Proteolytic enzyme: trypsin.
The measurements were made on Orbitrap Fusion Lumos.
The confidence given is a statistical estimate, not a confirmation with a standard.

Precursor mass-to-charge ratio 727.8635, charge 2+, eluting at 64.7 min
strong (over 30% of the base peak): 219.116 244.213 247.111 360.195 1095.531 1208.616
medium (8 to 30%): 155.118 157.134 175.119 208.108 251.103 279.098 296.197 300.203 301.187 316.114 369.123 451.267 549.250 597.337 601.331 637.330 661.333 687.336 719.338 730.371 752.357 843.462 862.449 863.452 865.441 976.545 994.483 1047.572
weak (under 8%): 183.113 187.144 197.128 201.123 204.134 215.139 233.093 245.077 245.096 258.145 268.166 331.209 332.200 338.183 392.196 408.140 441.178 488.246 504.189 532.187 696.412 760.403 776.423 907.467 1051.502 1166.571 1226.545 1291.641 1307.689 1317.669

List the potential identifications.
M[Oxidation]VITEIDADLYR
Estimated confidence: secure

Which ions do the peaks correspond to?
y1 175.119; y2 338.183; y3 451.267; y5 637.330; y6 752.357; y7 865.441; y8 994.483; y9 1095.531; y10 1208.616; y11 1307.689; b2 247.111; b3 360.195; b2-CH4SO 183.113; b3-CH4SO 296.197; a2 219.116; a3 332.200; internal IT-CO 187.144; internal IT-H2O 197.128; internal IT 215.139

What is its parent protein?
Serine-threonine-isoleucine rich protein (EHI_098510, C4LXD1), residues 187 to 198; the same sequence is also encoded elsewhere (other genes: 1).